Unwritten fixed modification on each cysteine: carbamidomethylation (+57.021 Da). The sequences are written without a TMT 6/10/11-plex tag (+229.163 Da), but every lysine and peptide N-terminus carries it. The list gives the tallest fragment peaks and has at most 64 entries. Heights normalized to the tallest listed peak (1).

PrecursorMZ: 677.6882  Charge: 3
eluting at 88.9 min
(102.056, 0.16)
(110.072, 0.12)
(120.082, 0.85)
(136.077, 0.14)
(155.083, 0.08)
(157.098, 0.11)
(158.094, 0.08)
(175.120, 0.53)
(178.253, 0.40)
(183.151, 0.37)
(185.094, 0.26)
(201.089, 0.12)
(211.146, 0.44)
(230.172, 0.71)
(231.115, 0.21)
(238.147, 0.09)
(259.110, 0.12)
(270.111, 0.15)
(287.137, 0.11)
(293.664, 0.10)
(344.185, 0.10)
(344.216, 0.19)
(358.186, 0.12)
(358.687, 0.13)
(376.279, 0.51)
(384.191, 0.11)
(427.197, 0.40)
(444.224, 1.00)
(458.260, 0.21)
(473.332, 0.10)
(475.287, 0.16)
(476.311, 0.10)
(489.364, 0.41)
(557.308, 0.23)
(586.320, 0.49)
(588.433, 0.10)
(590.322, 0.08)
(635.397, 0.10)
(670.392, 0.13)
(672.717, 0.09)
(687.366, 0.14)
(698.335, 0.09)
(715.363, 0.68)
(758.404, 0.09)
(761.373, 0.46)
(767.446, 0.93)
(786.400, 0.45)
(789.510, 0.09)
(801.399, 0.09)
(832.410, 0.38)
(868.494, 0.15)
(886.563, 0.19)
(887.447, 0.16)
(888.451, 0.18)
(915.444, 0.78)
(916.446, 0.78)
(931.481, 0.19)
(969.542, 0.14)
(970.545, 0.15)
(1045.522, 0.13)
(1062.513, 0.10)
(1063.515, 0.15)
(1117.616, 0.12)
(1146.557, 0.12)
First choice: NNQEAEFTTPLIPGDR
Chance of being right: 99%
PTMs: only the fixed ones
Matched intensity: 66%
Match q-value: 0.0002
From protein: Cell division protein (Dhaf_2994, B8FYU4)
Protein positions: 677-692
Observed mass: 2030.043 Da
Matched peaks:
102.06 imm. E
120.08 imm. F
155.08 internal-PG
158.09 y1-NH3
175.12 y1
183.15 internal-PL-CO
201.09 internal-EA
211.15 internal-PL
230.17 cleaved tag
270.11 internal-PGD
344.22 b1
427.20 y4-NH3
444.22 y4
458.26 b2
557.31 y5
586.32 b3
670.39 y6
687.37 a4
698.34 b4-NH3
715.36 b4
758.40 a5
767.45 y7
786.40 b5
868.49 y8
887.45 a6
888.45 a6 isotope
915.44 b6
916.45 b6 isotope
969.54 y9
970.55 y9 isotope
1062.51 b7

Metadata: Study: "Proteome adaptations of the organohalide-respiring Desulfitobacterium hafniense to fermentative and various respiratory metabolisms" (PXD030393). The sample was sourced from Desulfitobacterium hafniense DCB-2. Proteins were digested with trypsin. Instrument: Orbitrap Fusion Lumos (fragmentation by HCD).